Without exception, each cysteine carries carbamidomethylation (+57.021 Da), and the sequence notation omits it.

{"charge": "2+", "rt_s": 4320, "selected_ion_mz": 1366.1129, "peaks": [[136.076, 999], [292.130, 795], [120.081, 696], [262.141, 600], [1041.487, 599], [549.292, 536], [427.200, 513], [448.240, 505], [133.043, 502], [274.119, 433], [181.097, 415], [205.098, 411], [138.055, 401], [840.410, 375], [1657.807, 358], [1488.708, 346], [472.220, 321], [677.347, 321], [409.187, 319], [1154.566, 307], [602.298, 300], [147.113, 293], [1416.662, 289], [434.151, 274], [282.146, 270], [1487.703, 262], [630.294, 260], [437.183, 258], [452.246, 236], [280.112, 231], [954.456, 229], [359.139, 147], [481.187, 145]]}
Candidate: FGSYCPTTCGIADFLSNYQTSVDK 99%
Modified residues: only the fixed ones
Elemental formula: C119H175N29O41S2
Monoisotopic mass: 2730.1942 Da
Mass error: +6.3 ppm
Cleavages seen: 14 of 23
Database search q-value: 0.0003
Fragment assignments:
mz,ion
120.08,Imm-F
133.04,Imm-C(cam)
136.08,Imm-Y
147.11,y1
205.10,b2
262.14,y2
274.12,b3-H2O
292.13,b3
359.14,int(CPT)
437.18,b4-H2O
448.24,y4
549.29,y5
630.29,int(PTTCGI)
677.35,y6
840.41,y7
954.46,y8
1041.49,y9
1154.57,y10
1416.66,y12
1487.70,y13
1488.71,y13 13C
1657.81,y15

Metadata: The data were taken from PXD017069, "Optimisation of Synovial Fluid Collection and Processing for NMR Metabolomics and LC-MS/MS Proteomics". Organism(s): Equus caballus. Sample conditions: material: synovial fluid; digestion: Lys-C then trypsin. Digestion of the proteins employed trypsin. Instrument: Q Exactive.